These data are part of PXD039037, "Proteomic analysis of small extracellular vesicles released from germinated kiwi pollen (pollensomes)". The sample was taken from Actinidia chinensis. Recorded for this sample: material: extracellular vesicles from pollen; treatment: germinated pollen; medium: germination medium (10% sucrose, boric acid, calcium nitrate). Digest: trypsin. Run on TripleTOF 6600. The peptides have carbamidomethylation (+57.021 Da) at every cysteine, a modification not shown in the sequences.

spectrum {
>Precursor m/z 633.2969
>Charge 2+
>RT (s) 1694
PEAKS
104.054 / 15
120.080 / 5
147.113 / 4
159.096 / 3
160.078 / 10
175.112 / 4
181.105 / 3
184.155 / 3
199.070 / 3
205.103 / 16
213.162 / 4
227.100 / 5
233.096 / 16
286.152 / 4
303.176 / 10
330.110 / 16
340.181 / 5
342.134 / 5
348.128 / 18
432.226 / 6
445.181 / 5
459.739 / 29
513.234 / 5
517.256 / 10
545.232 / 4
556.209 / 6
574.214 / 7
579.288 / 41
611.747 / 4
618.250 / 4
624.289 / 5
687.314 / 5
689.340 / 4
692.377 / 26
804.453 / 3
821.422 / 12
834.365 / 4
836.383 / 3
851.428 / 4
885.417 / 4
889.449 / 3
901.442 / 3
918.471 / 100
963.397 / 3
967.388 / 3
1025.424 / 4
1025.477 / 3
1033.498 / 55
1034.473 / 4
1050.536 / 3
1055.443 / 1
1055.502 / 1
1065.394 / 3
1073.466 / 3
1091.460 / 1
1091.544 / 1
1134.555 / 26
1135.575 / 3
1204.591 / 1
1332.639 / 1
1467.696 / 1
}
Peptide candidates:
* MTDPEIFEQR - very strong, 99%
Molecular formula: C54H84N14O19S
Monoisotopic mass: 1264.5758 Da
Precursor error: +2.7 ppm
Explained intensity: 79%
Bond coverage: 9 of 9
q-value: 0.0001
Source protein: 5-oxoprolinase (CEY00_Acc02178, A0A2R6RY77)
Residues: 1214-1223
Order not fixed by the main ion series: none
Fragment annotation: {"303.18": "y2+", "432.23": "y3+", "579.29": "y4+", "692.38": "y5+", "821.42": "y6+", "918.47": "y7+", "459.74": "y7++", "1033.50": "y8+", "517.26": "y8++", "1134.56": "y9+", "233.10": "b2+", "348.13": "b3+", "445.18": "b4+", "574.21": "b5+", "687.31": "b6+", "834.37": "b7+", "963.40": "b8+", "1091.46": "b9+", "286.15": "y2-NH3+", "901.44": "y7-NH3+", "330.11": "b3-H2O+", "556.21": "b5-H2O+", "1073.47": "b9-H2O+", "205.10": "a2+", "624.29": "precursor-H2O++", "104.05": "imm(M)", "120.08": "imm(F)"}